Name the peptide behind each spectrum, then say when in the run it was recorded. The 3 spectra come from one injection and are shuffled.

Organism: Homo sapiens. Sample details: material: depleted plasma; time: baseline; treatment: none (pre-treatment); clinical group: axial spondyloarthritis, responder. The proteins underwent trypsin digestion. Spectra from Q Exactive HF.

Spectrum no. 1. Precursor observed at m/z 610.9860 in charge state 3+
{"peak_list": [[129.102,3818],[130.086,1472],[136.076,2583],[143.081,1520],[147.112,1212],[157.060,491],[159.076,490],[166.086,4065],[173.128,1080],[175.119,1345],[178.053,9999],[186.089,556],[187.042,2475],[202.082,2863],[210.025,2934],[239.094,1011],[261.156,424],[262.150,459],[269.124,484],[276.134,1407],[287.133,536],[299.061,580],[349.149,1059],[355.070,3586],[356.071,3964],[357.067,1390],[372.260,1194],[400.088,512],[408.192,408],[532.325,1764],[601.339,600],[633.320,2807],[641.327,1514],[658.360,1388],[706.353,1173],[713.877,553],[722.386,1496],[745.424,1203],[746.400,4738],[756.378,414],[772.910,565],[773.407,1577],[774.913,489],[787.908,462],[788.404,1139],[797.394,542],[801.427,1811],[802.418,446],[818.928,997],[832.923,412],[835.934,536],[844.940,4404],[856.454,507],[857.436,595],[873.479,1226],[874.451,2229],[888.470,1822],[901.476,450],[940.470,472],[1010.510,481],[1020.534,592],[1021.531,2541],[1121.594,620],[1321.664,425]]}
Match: AASGTQNN(+0.98)VLRGEPFIR
Match confidence: 85%
Runners-up: AASGTQN(+0.98)NVLRGEPFIR 5%
What each peak is, taking the likeliest candidate: y1 = 175.119, y4 = 532.325, y10++ = 601.339, y11++ = 658.360, y12++ = 722.386, y13++ = 772.910, y14++ = 801.427, y15++ = 844.940, b2 = 143.081, b4 = 287.133, y12-NH3++ = 713.877, y15-H2O++ = 835.934, b4-H2O = 269.124
Elution time: 49.6 minutes

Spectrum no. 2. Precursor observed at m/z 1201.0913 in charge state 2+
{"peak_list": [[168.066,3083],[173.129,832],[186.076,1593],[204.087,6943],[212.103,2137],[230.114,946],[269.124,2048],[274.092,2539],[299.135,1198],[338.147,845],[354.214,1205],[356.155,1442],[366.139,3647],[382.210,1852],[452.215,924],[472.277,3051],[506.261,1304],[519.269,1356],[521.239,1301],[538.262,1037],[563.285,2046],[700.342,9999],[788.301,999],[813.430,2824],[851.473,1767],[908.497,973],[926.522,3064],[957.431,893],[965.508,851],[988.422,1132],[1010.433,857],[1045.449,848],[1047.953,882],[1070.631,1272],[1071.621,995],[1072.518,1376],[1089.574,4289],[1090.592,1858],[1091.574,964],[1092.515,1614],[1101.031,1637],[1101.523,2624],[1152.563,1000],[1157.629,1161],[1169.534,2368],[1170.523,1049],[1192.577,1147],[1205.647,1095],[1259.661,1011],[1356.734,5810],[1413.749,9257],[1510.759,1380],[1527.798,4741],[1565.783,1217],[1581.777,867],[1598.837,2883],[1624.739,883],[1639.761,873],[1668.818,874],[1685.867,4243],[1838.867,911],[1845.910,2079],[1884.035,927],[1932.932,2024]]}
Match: SLGPNSC(+57.02)SANGPGLYLIHGPNLY
Match confidence: 99%
What each peak is: y4 = 506.261, y5 = 563.285, y6 = 700.342, y7 = 813.430, y8 = 926.522, y9 = 1089.574, y12 = 1356.734, y13 = 1413.749, y14 = 1527.798, y15 = 1598.837, y16 = 1685.867, y17 = 1845.910, y18 = 1932.932, y20++ = 1072.518, y21++ = 1101.031, b10 = 988.422, b11 = 1045.449, b18 = 1838.867, y14-NH3 = 1510.759, y21-NH3++ = 1092.515, b5-NH3 = 452.215, b6-H2O = 538.262, a2 = 173.129, p-NH3++ = 1192.577, int. PN = 212.103, int. GPN = 269.124, int. PNS = 299.135, int. GPNS = 356.155, int. LGPN = 382.210, y21++ isotope = 1101.523
Elution time: 80.1 minutes

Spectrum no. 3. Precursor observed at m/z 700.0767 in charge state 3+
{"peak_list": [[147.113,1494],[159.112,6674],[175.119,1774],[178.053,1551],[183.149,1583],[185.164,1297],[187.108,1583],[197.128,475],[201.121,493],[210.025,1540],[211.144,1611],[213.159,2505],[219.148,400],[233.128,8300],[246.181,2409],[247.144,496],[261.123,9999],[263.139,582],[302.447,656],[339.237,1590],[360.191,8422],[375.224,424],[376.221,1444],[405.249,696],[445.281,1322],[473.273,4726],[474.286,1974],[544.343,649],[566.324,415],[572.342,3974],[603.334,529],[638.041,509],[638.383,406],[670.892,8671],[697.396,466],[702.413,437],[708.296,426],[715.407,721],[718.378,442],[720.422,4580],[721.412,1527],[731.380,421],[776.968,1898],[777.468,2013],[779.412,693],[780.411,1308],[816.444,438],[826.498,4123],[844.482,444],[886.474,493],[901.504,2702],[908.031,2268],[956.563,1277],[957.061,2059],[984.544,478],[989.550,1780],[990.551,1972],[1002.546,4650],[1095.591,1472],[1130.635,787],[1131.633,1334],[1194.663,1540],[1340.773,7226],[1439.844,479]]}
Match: SVPYVIVPLKTGLQEVEVK
Match confidence: 99%
What each peak is: y1 = 147.113, y2 = 246.181, y3 = 375.224, y4 = 474.286, y5 = 603.334, y6 = 731.380, y7 = 844.482, y8 = 901.504, y9 = 1002.546, y10 = 1130.635, y12 = 1340.773, y12++ = 670.892, y13 = 1439.844, y13++ = 720.422, y14++ = 776.968, y15++ = 826.498, y16++ = 908.031, y17++ = 956.563, y17+++ = 638.041, b2 = 187.108, y9-H2O = 984.544, a2 = 159.112, int. PL-CO = 183.149, int. VI-CO = 185.164, int. VP = 197.128, int. PL = 211.144, int. VI = 213.159, int. PY-CO = 233.128, int. PY = 261.123, int. YV = 263.139, int. PLK = 339.237, int. VPY = 360.191, int. YVI = 376.221, int. PYVI = 473.273, int. PYVIV = 572.342, y14++ isotope = 777.468, y17++ isotope = 957.061
Elution time: 75.6 minutes